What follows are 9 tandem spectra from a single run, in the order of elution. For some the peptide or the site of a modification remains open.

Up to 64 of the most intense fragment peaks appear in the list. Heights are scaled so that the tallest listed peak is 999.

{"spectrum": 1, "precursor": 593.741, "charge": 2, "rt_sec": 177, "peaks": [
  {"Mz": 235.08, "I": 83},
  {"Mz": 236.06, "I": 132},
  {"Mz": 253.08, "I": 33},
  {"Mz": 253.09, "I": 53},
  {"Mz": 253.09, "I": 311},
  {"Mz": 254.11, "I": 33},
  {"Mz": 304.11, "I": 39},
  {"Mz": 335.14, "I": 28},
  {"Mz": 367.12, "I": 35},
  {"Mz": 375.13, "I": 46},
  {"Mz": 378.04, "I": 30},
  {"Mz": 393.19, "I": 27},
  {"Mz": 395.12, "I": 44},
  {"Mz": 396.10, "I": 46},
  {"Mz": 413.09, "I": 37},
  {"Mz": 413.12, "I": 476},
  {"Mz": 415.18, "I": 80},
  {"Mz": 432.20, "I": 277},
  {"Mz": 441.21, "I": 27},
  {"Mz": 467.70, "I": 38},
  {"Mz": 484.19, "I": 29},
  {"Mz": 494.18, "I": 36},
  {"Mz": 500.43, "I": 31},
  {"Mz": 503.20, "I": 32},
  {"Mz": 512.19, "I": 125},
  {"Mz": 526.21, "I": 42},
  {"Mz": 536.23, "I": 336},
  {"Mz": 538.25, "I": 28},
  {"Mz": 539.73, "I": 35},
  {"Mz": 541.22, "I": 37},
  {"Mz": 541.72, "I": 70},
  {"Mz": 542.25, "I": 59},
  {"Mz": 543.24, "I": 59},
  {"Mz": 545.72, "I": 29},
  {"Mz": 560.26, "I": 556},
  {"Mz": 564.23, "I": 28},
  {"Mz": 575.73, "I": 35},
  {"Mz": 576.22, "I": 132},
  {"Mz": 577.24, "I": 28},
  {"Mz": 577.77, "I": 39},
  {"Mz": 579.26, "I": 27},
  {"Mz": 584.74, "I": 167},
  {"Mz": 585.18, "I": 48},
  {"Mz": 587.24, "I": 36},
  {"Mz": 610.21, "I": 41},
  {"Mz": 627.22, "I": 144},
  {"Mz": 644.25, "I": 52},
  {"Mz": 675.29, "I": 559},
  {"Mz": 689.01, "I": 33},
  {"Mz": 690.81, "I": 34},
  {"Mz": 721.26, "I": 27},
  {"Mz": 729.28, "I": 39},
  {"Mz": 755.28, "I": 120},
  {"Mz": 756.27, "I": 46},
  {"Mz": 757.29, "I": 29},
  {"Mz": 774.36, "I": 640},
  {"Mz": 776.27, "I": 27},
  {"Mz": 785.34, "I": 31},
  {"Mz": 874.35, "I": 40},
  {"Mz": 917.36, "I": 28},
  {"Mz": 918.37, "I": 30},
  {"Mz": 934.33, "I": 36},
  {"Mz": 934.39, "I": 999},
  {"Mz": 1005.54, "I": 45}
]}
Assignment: DHC(cam)AE(me)QPC(cam)R
Confidence in the match: fairly high, 90%
Peak assignments:
934.39 y7
774.36 y6
560.26 y4
413.12 b3
536.23 y8++
253.09 b2
432.20 y3
584.74 precursor-H2O++
627.22 b5
512.19 int HC(cam)AE(me)
755.28 b6
235.08 b2-H2O
415.18 y3-NH3
542.25 y4-H2O
375.13 int C(cam)AE(me)
395.12 b3-H2O
467.70 y7++
503.20 int C(cam)AE(me)Q
917.36 y7-NH3

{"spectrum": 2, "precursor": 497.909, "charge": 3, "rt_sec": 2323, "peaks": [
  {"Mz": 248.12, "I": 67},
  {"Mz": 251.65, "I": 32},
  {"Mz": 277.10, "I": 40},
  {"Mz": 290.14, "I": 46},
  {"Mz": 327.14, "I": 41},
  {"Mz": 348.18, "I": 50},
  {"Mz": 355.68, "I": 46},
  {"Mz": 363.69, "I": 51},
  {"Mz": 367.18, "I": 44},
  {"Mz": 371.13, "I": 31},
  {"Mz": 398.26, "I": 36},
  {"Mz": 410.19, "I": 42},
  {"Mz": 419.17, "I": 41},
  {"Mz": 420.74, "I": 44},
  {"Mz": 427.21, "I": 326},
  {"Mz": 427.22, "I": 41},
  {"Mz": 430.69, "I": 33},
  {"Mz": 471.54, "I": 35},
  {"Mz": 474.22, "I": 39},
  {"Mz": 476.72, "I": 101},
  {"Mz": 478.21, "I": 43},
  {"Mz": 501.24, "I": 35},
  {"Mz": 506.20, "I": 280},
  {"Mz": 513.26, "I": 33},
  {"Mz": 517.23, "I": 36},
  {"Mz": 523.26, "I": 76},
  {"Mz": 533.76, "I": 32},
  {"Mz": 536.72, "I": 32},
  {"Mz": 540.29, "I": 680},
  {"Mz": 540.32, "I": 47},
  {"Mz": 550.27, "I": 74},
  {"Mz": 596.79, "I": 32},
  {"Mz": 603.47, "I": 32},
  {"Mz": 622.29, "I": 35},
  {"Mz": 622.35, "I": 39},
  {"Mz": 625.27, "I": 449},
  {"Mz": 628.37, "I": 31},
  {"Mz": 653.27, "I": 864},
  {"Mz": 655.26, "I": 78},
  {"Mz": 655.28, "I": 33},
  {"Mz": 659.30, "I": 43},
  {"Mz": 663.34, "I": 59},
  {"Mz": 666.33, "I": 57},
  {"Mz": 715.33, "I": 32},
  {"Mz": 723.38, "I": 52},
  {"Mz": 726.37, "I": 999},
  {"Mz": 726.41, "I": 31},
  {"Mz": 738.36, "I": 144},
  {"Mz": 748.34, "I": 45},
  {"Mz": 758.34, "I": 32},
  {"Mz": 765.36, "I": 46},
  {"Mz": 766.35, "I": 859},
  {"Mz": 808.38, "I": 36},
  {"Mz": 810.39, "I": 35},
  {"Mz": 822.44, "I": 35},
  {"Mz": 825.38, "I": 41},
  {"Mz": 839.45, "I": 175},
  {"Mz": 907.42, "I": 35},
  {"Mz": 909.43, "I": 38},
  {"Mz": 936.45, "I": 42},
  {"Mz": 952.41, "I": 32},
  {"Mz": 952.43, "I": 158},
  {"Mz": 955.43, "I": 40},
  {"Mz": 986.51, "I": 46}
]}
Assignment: QHE(-h2o)EFIWLHDR
Confidence in the match: low, 45%
Lower-ranked matches: QHEE(-h2o)FIWLHDR [low, 45%]
The site of the modification is ambiguous.
Peak assignments, assuming the first:
726.37 y5
653.27 b5
766.35 b6
540.29 y4
625.27 a5
427.21 y3
506.20 b4
839.45 y6
952.43 b7
738.36 a6
476.72 b7++
523.26 y4-NH3
248.12 b2-H2O
363.69 y5++
986.51 y7
290.14 y2
748.34 b6-H2O
659.30 b10++
478.21 a4
327.14 b5++
501.24 int E(-h2o)EFI

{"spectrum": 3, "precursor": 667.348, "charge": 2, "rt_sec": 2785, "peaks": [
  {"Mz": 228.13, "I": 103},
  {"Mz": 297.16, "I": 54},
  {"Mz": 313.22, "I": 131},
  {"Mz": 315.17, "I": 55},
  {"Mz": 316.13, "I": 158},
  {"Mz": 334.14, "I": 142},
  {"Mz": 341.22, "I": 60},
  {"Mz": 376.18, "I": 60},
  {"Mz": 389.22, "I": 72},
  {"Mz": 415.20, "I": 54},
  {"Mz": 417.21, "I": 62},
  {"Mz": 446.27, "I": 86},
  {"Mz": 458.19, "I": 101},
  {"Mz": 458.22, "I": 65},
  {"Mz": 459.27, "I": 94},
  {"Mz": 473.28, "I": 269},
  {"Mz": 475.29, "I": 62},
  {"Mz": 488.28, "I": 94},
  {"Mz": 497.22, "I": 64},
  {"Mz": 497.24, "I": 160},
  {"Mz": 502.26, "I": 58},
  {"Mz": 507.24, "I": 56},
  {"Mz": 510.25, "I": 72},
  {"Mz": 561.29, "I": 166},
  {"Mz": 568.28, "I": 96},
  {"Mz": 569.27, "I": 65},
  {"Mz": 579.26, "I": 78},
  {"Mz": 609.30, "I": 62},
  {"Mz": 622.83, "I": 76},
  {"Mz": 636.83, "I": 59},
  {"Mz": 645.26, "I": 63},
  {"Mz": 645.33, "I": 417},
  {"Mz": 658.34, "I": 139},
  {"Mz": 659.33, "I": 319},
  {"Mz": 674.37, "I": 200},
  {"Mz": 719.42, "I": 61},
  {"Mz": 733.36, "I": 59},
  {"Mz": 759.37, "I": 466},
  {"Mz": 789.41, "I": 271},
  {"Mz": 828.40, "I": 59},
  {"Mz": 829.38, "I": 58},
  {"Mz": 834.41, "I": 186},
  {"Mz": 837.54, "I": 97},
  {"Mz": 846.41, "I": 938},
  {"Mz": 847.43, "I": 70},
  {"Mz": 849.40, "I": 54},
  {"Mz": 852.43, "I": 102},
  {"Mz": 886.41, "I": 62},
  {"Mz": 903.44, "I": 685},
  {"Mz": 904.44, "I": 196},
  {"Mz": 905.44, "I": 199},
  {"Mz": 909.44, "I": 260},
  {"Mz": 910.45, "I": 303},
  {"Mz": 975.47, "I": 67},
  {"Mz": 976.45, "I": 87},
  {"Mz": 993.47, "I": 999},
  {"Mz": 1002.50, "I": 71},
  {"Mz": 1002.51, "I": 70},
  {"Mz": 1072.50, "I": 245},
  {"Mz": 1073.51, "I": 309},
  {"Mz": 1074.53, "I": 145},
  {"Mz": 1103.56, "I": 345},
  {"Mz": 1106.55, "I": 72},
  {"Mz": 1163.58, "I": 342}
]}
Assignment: AVGLFSNGN(deam)GLQR
Confidence in the match: fairly high, 95%
Peak assignments:
993.47 y9
846.41 y8
759.37 y7
645.33 y6
1163.58 y11
473.28 y4
497.24 y9++
658.34 precursor-H2O++
228.13 b3
488.28 b5
976.45 y9-NH3
622.83 y12-H2O++
1106.55 y10
975.47 y9-H2O
341.22 b4
828.40 y8-H2O
829.38 y8-NH3

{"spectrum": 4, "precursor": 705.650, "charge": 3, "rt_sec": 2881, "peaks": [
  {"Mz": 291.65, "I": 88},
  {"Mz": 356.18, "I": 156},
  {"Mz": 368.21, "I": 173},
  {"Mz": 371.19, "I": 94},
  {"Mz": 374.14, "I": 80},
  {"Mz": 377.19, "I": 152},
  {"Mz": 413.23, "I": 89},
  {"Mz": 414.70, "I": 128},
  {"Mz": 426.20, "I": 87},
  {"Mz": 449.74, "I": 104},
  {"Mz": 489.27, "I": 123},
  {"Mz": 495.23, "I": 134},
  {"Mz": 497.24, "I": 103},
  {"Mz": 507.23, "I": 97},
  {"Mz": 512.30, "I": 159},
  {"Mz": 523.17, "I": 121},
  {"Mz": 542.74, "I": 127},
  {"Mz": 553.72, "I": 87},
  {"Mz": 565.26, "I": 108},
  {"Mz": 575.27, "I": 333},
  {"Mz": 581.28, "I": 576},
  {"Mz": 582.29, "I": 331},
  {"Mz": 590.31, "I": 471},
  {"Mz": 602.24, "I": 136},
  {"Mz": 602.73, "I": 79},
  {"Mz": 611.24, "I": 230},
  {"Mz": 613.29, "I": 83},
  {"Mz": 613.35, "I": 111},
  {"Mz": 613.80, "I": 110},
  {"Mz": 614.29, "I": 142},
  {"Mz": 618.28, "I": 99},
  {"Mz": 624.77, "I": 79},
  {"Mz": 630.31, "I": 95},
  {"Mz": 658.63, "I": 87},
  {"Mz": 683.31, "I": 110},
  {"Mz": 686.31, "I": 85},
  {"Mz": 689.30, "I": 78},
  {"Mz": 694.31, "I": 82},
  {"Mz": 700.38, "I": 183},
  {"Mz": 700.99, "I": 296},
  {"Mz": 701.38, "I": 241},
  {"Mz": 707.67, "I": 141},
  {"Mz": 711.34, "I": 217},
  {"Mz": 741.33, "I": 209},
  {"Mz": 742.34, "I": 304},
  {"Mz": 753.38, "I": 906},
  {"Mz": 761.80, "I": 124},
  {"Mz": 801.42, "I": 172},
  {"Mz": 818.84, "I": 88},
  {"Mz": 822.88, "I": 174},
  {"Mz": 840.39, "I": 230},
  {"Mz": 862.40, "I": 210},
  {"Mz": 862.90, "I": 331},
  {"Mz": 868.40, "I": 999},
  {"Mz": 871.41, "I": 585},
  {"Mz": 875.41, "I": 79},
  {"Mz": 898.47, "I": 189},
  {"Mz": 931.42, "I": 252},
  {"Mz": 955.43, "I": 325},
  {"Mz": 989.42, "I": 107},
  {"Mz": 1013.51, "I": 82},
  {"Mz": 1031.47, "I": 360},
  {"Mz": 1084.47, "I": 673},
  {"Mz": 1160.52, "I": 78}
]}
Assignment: (pyro)-EDFPNRVDEYDYSNLEK
Confidence in the match: medium, 65%
Peak assignments:
868.40 y7
753.38 y6
1084.47 b9
871.41 y14++
581.28 y14+++
590.31 y5
1031.47 y8
862.90 y14-NH3++
955.43 b8
840.39 b7
711.34 int PNRVDE
862.40 y14-H2O++
741.33 b6
822.88 y13++
368.21 int PNR
377.19 y6++
542.74 b9++
523.17 int DEYD
507.23 y8-H2O++
426.20 y7-NH3++
374.14 b3
1160.52 y9

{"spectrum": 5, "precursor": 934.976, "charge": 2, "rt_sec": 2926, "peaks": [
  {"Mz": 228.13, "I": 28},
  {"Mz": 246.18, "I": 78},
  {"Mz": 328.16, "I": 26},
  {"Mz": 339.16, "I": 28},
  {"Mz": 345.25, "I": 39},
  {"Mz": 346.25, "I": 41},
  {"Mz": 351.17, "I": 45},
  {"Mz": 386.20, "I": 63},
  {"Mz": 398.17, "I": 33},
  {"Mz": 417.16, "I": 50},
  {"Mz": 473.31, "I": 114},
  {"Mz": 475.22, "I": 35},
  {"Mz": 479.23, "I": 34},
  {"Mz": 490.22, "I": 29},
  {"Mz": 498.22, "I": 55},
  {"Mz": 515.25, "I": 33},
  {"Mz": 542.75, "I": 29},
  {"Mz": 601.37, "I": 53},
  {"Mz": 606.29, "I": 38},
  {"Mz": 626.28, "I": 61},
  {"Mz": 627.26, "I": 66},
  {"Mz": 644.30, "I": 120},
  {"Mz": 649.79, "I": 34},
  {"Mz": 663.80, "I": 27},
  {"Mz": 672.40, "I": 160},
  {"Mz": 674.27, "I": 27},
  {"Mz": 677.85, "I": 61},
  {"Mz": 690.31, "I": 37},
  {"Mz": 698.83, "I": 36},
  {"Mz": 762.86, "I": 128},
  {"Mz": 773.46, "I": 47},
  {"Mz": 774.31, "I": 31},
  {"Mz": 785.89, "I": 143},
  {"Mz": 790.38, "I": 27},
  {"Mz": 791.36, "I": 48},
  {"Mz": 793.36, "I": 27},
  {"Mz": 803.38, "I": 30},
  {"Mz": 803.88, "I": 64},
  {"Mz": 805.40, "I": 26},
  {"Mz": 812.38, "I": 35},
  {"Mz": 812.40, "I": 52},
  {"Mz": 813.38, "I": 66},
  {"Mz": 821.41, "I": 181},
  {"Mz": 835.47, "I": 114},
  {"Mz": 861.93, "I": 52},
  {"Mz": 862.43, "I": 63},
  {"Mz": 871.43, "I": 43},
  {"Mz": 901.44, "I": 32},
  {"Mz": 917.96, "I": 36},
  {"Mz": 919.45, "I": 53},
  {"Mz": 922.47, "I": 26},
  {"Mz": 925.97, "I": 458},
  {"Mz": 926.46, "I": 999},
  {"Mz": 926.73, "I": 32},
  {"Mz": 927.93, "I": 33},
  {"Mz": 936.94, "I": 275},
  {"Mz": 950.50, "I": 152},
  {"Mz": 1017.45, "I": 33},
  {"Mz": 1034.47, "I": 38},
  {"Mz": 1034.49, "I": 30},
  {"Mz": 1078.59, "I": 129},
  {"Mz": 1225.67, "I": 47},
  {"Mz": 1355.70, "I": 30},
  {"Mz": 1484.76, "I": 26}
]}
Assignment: QVASDEFKT(fo)YAQQVVK
Confidence in the match: medium, 75%
Lower-ranked matches: QVAS(fo)DEFKTYAQQVVK [very low, 10%]
The site of the modification is ambiguous.
Peak assignments, assuming the first:
926.46 precursor-NH3++
925.97 precursor-H2O++
821.41 y14++
672.40 y6
785.89 y13++
762.86 b13++
473.31 y4
835.47 y7
246.18 y2
803.88 b14-NH3++
386.20 b4
862.43 y15-NH3++
626.28 b11-NH3++
601.37 y5
861.93 b15++
812.40 y14-H2O++
345.25 y3
1034.47 b9
690.31 b12-NH3++
698.83 b12++
812.38 b14++
1017.45 b9-NH3
803.38 b14-H2O++
228.13 b2
328.16 int AQQ

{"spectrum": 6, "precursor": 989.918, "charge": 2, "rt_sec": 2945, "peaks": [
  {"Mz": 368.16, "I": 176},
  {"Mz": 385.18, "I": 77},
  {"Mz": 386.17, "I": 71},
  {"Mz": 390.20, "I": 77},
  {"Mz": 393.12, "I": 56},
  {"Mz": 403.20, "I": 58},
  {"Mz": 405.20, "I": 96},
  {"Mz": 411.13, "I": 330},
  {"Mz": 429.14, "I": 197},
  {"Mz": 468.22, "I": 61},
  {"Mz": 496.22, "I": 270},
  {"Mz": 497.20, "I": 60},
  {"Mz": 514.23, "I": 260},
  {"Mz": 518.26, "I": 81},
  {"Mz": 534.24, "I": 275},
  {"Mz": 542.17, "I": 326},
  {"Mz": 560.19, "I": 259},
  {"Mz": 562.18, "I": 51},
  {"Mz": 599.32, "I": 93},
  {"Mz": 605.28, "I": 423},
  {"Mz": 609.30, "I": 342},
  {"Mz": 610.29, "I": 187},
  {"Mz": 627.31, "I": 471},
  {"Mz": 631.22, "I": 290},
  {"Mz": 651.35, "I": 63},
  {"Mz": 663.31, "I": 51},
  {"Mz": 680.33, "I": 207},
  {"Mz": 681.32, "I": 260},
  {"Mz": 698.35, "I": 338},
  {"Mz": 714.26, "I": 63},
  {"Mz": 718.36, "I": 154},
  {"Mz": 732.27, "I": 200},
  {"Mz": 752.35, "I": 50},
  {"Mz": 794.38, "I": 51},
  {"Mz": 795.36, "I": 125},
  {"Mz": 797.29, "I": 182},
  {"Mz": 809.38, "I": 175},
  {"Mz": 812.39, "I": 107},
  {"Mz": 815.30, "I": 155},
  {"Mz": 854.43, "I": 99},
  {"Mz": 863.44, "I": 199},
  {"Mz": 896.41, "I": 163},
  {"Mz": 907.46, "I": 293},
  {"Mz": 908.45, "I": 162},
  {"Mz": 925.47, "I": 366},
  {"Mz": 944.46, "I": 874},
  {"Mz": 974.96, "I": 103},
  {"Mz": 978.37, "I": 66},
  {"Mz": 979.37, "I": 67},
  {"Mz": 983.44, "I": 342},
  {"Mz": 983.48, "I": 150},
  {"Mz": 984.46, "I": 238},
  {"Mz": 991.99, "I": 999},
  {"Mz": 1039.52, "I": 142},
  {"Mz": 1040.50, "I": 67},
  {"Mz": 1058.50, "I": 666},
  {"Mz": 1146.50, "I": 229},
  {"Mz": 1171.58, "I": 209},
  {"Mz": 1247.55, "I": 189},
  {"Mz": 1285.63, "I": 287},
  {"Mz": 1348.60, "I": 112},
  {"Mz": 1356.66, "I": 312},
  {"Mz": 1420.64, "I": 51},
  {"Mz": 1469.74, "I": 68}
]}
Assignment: C(pyrocam)PSTMATTYSSGAYQDQK
Confidence in the match: medium, 70%
Peak assignments:
983.44 y9
411.13 b4-H2O
542.17 b5-H2O
631.22 b6
681.32 y5
560.19 b5
1146.50 y10
732.27 b7
429.14 b4
1247.55 y11
809.38 y7
896.41 y8
815.30 b8-H2O
1348.60 y12
518.26 y4
390.20 y3
979.37 b9-H2O isotope
978.37 b9-H2O
714.26 b7-H2O
663.31 y5-H2O
752.35 y6

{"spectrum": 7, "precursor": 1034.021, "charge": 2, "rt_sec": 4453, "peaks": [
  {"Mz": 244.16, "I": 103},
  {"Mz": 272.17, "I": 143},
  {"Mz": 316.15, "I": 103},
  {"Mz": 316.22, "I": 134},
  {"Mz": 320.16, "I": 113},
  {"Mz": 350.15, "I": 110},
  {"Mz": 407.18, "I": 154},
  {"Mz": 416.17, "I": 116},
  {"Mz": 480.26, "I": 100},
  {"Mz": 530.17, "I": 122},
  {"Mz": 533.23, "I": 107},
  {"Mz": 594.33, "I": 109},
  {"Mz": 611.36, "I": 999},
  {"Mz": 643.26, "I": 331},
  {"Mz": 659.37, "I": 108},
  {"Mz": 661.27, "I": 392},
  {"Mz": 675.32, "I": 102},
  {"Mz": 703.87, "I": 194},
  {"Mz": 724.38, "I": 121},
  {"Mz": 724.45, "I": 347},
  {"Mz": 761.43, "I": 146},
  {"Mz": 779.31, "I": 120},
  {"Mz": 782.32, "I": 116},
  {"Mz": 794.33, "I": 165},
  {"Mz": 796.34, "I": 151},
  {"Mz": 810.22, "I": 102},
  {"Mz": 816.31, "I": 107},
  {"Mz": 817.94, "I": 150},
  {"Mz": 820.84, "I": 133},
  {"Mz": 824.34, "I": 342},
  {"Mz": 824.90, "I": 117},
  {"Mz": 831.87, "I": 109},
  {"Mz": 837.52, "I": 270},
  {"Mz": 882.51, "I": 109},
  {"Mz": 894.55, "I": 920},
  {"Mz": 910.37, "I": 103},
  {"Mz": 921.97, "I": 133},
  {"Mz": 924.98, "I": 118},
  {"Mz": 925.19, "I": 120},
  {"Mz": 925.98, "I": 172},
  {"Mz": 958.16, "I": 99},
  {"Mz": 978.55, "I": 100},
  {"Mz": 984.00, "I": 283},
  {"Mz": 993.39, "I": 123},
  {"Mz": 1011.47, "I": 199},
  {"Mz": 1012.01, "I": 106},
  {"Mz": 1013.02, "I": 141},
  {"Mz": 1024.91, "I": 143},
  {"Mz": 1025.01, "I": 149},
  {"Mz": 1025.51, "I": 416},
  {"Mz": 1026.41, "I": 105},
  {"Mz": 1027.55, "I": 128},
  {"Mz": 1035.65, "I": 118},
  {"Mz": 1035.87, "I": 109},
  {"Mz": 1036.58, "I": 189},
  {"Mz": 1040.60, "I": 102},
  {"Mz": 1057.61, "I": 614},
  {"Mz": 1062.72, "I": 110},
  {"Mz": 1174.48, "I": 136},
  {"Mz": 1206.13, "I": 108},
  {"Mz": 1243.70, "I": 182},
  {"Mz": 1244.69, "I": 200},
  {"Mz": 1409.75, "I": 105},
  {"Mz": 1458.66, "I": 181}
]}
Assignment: TDTN(deam)DLYWYGLLPNKPR
Confidence in the match: high, 98%
Peak assignments:
611.36 y5
894.55 y8
1057.61 y9
1025.51 precursor-NH3++
661.27 b6
724.45 y6
824.34 b7
643.26 b6-H2O
837.52 y7
1243.70 y10
925.98 y15++
796.34 a7
817.94 y13++
1025.01 precursor-H2O++
272.17 y2
993.39 b8-NH3
530.17 b5-H2O
350.15 int YW
594.33 y5-NH3
1040.60 y9-NH3

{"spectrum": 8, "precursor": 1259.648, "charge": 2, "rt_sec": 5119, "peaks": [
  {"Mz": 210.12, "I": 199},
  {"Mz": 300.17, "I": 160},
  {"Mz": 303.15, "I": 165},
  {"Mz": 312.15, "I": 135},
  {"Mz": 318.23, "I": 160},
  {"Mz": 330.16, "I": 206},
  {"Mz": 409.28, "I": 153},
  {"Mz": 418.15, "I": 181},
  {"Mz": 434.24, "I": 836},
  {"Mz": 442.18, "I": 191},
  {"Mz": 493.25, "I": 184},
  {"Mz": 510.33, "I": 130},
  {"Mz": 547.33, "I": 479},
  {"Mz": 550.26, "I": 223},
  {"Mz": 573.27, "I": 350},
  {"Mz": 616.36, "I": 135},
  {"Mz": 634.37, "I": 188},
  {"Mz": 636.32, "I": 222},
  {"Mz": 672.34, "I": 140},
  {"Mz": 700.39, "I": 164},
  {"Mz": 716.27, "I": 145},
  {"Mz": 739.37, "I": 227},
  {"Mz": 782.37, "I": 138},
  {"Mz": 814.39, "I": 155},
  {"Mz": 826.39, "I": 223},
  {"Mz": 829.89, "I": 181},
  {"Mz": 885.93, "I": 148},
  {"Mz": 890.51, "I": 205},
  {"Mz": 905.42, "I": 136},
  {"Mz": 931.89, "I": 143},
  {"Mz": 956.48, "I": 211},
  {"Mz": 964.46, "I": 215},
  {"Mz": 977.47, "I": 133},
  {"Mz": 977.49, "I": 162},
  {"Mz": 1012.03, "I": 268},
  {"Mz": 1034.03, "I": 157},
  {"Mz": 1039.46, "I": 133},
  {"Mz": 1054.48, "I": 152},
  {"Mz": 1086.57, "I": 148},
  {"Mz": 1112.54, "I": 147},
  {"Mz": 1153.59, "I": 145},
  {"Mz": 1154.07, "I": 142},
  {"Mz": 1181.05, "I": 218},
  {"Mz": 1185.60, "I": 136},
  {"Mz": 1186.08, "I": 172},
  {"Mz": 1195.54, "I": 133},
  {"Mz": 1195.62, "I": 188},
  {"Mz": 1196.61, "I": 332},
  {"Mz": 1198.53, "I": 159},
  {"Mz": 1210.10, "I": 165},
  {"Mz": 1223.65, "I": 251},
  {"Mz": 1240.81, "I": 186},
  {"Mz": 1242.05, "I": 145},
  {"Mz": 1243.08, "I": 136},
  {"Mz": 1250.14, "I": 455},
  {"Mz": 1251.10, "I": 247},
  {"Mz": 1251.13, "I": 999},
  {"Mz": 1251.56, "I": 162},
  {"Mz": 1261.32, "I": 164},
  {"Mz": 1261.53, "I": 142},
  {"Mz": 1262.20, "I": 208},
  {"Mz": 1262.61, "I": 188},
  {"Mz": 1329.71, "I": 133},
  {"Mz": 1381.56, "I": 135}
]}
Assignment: EIC(cam)GIVC(cam)SIRPQEDLISIWTK with an M+1 precursor
Confidence in the match: medium, 70%
Peak assignments:
434.24 y3
547.33 y4
1250.14 precursor-H2O++
573.27 b5
442.18 b4-H2O
634.37 y5
1186.08 b20++
1034.03 b18-NH3++
885.93 b15++
1086.57 y9-H2O
672.34 b6
1185.60 y20-H2O++
616.36 y5-H2O
977.47 b17-NH3++
1329.71 y11

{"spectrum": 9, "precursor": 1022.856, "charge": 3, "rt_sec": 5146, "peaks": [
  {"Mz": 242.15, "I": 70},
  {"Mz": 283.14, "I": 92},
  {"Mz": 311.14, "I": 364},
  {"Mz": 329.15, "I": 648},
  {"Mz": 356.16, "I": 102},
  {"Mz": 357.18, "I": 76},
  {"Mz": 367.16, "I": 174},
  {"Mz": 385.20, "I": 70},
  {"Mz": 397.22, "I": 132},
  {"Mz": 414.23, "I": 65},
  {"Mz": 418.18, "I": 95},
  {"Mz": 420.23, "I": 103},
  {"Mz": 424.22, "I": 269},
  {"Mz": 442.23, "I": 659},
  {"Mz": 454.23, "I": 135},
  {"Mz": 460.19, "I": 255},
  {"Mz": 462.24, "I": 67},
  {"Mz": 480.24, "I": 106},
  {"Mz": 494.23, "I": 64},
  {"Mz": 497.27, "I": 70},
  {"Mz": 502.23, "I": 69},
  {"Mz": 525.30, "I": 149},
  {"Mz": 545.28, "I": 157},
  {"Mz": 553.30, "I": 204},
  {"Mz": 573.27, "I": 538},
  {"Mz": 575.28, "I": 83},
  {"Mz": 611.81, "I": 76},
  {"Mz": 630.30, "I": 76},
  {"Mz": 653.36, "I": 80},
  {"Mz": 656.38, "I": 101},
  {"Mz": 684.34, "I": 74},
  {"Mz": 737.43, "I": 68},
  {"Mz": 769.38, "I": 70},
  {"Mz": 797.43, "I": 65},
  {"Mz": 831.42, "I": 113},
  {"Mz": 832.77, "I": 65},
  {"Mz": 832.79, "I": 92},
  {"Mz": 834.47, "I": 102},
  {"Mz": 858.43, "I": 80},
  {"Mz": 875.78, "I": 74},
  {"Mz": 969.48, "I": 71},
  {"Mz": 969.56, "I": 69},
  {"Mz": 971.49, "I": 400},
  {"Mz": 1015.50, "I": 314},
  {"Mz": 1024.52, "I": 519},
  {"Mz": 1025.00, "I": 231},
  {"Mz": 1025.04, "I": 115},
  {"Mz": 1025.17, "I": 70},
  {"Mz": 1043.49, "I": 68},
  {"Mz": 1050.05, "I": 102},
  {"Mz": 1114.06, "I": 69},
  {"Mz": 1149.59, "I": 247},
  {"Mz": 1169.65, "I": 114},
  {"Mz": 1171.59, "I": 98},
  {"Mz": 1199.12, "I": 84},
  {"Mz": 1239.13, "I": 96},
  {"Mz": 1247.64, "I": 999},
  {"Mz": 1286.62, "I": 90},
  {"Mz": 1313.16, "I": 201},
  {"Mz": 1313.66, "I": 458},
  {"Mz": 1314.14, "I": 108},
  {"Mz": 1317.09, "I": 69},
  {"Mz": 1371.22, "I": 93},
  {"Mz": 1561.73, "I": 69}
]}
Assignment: EAQIMPVAEGVPLAVQFDSLSC(cam)AGQAIHK
Confidence in the match: fairly high, 90%
Peak assignments:
1247.64 y24++
442.23 b4
329.15 b3
573.27 b5
1313.66 y25++ isotope
971.49 y9
311.14 b3-H2O
424.22 b4-H2O
1149.59 y22++
1313.16 y25++
545.28 a5
454.23 int PVAEG
656.38 int PLAVQF
1171.59 y11
1239.13 y24-NH3++
1286.62 y12
1199.12 y23++
653.36 y6
969.48 b9
769.38 b7
1561.73 y14
1114.06 y21++
414.23 a4

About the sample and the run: Sample from Adineta vaga. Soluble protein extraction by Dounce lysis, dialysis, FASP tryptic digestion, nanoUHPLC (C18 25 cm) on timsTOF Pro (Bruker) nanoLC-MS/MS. The sample: material: whole animal soluble protein extract. Protease used: trypsin. Analysis was carried out on timsTOF Pro.